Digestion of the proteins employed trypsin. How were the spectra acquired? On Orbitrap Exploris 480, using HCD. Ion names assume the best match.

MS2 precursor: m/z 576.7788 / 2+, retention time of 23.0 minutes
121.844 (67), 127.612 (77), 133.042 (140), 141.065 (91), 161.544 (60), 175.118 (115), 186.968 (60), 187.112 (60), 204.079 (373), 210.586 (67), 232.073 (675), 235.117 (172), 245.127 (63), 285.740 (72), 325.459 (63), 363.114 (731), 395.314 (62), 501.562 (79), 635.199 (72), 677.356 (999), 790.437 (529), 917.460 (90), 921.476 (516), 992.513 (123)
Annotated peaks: {"133.042": "a1", "175.118": "y1", "204.079": "a2", "232.073": "b2", "363.114": "b3", "677.356": "y7", "790.437": "y8", "921.476": "y9", "992.513": "y10"}
Best hit: C[+57.0215]AMITGSSGLR - 0.99
Theoretical neutral mass: 1151.5427 Da
Mass error: +0.3 ppm
Matched intensity: 78%
Cleavages seen: 5 of 10
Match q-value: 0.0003
Observed mass: 1151.543 Da
Order not shown by the fragments: T5-L10